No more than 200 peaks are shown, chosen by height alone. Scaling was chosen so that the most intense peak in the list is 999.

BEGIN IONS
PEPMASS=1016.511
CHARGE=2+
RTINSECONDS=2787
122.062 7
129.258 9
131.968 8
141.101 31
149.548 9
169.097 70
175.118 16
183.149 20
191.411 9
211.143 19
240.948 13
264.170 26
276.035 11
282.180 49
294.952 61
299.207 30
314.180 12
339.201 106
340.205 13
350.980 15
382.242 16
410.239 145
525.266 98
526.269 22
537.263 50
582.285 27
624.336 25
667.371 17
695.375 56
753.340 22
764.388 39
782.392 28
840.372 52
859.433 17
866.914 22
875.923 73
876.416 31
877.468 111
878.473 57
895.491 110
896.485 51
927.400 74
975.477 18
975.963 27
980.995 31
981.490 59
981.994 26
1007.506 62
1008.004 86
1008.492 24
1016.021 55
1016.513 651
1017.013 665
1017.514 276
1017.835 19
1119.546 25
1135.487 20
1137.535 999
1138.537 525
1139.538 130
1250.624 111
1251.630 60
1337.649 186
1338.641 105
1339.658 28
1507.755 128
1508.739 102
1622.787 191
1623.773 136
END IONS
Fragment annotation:
y1 +R 175.118
y5 537.263
y7 +SE 753.340
y8 +S 840.372
y9 +S 927.400
y11 +PL 1137.535
y12 +I 1250.624
y13 +S 1337.649
y15 +GL 1507.755
y16 +N[Deamidated] 1622.787
y17^2+ +Q 875.923
y19^2+ +PL 980.995
b2 +AP 169.097
b3 +L 282.180
b4 +Q 410.239
b5 +N[Deamidated] 525.266
b6 +G 582.285
b7 +L 695.375
b8 +S 782.392
b9 +I 895.491
y17-H2O^2+ 866.914
b3-H2O 264.170
b8-H2O 764.388
b9-H2O 877.468
a2 141.101
a4 382.242
a7 667.371
prec-H2O^2+ 1007.506
prec-NH3^2+ 1008.004
prec^2+ 1016.513
PL-CO internal 183.149
PL internal 211.143
PLQ internal 339.201
PLQN[Deamidated]GL internal 624.336
PLQ internal 13C 340.205
b5 13C 526.269
b9-H2O 13C 878.473
y19^2+ 13C 981.490
y19^2+ 13C2 981.994
prec^2+ 13C 1017.013
prec^2+ 13C2 1017.514
y11 13C 1138.537
y11 13C2 1139.538
y12 13C 1251.630
y13 13C 1338.641
Leading candidate: APLQN[Deamidated]GLSIPLSSSESSSTR
Confidence in the match: confident
Alternatives: n/a
Modifications: deamidation on N5
Monoisotopic mass: 2031.0120 Da
Protein match: Protein cramped-like (CRAMP1, Q96RY5)
Location: 1047-1066
Taxon: Homo sapiens
Precursor neutral mass: 2031.007 Da
Order taken from the database: P10-L11, S14-E15, S16-T19

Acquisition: The biological source of the sample is Homo sapiens. Proteins were subjected to digestion with trypsin. Acquired with HCD fragmentation.